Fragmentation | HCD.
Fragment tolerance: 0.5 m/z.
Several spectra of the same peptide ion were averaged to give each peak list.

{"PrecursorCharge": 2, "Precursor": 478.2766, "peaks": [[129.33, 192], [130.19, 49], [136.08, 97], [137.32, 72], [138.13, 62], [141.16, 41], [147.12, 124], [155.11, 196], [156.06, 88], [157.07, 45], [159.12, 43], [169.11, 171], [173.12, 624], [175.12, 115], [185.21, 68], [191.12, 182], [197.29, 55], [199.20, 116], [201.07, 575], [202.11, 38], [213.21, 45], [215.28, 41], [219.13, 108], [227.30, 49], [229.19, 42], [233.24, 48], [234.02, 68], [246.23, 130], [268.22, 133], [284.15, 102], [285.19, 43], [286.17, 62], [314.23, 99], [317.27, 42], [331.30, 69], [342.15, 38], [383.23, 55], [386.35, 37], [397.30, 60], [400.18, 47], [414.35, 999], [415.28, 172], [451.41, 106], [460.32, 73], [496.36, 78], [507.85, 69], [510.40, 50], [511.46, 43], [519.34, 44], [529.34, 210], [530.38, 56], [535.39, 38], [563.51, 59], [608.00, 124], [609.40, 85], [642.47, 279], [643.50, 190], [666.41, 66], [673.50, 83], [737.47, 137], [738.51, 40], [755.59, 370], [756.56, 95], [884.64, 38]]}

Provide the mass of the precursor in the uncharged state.
Mass (neutral) 954.539 Da, computed as (m/z − 1.00728) × 2.

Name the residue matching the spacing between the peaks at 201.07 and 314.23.
Gap: 113.16 | Match: leucine or isoleucine (L/I) | Residue mass: 113.08

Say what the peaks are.
414.35: y(4); 173.12: a(2); 201.07: b(2); 755.59: y(7); 642.47: y(6); 529.34: y(5); 415.28: y(4) iso1; 737.47: y(7)-H2O; 246.23: y(2); 147.12: y(1); 314.23: b(3); 756.56: y(7) iso1; 286.17: a(3); 397.30: y(4)-NH3; 530.38: y(5) iso1; 229.19: y(2)-NH3; 317.27: y(3); 884.64: y(8)

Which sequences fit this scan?
#1 AELLDPAVK | 0.99

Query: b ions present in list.
b2 and b3.

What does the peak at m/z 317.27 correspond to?
The ion y(3) accounts for m/z 317.27: the last 3 residues (AVK), charge 1+.

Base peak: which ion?
m/z 414.35 is due to y(4), that is, the last 4 residues (PAVK), charge 1+.